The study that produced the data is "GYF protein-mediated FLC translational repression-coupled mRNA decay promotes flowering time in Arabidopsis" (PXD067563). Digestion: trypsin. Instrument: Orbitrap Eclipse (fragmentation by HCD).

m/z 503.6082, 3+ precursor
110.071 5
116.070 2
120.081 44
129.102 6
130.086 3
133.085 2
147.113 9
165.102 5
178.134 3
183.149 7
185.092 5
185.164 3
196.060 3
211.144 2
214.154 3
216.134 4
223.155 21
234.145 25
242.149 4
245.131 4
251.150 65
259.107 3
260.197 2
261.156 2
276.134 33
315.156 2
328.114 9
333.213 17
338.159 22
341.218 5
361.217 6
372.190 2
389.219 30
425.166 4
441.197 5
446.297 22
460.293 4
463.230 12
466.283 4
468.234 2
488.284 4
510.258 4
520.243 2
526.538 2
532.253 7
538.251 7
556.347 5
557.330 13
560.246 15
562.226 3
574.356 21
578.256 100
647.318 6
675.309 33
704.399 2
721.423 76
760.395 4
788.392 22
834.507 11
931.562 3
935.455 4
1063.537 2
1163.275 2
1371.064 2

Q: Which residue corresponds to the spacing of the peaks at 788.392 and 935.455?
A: The residue mass of phenylalanine (F) is 147.068, which matches the gap of 147.063.

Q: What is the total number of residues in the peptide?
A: It has 13 residues.

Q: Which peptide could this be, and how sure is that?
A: HLPDDPLFQLVSK
Estimated confidence: confident

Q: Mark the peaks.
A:
ion	m/z
b5+	578.256
y6+	721.423
b2+	251.150
imm F	120.081
internal FQ	276.134
b6+	675.309
internal LFQ	389.219
y2+	234.145
b7+	788.392
b6++	338.159
y4+	446.297
a2+	223.155
y5+	574.356
y3+	333.213
b5-H2O+	560.246
y5-NH3+	557.330
b4+	463.230
y7+	834.507
y1+	147.113
internal PDD	328.114
internal LP-CO	183.149
internal PDDPL	538.251
y6++	361.217
y1-H2O+	129.102
a6+	647.318
y5-H2O+	556.347
internal QLV	341.218
internal LPDD	441.197
imm H	110.071
y2-H2O+	216.134
internal PDDP	425.166
a7+	760.395
y8++	466.283
internal FQLV	488.284
b8+	935.455
internal QL	242.149
y8+	931.562
y1-NH3+	130.086
internal QL-CO	214.154
internal LP	211.144
y6-NH3+	704.399
b8++	468.234